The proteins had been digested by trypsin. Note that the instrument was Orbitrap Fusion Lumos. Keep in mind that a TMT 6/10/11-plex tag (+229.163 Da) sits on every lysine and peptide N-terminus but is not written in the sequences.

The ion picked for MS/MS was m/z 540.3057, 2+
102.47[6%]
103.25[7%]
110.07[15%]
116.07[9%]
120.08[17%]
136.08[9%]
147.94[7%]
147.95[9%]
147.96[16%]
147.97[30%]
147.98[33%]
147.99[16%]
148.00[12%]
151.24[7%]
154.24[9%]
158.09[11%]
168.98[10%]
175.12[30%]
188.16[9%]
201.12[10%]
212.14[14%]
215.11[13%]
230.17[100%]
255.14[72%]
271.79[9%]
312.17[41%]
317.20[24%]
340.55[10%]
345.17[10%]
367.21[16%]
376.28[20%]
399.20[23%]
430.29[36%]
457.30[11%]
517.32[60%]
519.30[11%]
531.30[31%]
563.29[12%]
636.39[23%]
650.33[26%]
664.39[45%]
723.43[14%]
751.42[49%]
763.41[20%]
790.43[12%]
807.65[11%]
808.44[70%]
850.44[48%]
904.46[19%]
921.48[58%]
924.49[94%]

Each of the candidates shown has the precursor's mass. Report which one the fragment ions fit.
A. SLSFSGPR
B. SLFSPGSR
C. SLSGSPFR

A
b and y ions that find a matching peak: 10 for A, 6 for B and 7 for C.

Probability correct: 99%
Ion assignments:
120.08  immonium F
158.09  y1-NH3
175.12  y1
201.12  LS internal
230.17  cleaved tag
255.14  y2-NH3
312.17  y3-NH3
317.20  b1
399.20  y4-NH3
430.29  b2
517.32  b3
531.30  precursor-H2O(2+)
563.29  y5
636.39  a4
650.33  y6
664.39  b4
723.43  a5
751.42  b5
763.41  y7
790.43  b6-H2O
808.44  b6